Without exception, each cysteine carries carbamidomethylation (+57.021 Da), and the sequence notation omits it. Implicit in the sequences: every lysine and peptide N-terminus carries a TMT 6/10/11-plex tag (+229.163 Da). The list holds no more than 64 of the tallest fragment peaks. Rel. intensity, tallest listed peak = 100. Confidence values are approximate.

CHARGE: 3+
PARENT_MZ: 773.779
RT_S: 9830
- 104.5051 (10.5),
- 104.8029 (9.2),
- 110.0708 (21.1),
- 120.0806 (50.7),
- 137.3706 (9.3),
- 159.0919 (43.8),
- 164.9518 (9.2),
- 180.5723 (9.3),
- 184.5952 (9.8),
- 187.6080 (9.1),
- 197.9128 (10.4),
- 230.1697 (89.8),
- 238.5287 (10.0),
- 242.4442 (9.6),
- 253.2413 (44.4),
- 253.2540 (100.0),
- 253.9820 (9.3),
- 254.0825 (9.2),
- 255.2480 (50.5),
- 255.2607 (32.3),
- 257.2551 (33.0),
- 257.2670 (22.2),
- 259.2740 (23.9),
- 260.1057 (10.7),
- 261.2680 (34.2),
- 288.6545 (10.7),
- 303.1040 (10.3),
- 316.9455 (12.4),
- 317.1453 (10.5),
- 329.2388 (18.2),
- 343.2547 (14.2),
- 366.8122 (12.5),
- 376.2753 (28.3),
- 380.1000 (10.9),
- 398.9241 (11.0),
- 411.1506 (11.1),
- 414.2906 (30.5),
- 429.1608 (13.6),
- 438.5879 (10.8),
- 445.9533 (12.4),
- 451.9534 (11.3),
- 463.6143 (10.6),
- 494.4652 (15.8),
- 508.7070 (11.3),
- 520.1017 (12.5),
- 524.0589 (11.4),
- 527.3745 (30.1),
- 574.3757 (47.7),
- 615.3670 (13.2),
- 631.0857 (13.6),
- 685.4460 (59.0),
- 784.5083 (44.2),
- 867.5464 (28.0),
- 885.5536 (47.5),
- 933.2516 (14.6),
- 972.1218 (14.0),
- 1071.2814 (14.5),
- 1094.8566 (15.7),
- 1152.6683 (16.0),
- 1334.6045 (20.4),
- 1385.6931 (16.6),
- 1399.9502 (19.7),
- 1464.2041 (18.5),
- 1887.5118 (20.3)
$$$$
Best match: IALTGVTFLPTDDTAPTK [90%]
Calculated mass: 2318.3139 Da | Cleavages seen: 8 of 17 | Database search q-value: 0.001 | Precursor neutral mass: 2318.315 Da
Peaks accounted for: 230.1697 (tag ion), 685.4460 (b5), 120.0806 (F immonium), 574.3757 (y3), 885.5536 (b7), 784.5083 (b6), 414.2906 (b2), 527.3745 (b3), 376.2753 (y1), 867.5464 (b7-18), 343.2547 (b1), 429.1608 (int PTDD)

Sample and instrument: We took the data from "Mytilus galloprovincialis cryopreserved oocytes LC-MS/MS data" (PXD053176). The origin of the sample is Mytilus galloprovincialis. Conditions of this sample: material: oocytes; multiplexed conditions: seawater control, DMSO 1.5 M, ethylene glycol 1.5 M, each cryoprotectant with flash freezing or monitored slow freezing; fraction: 6. Cleaved with trypsin. MS instrument: LTQ Orbitrap Elite.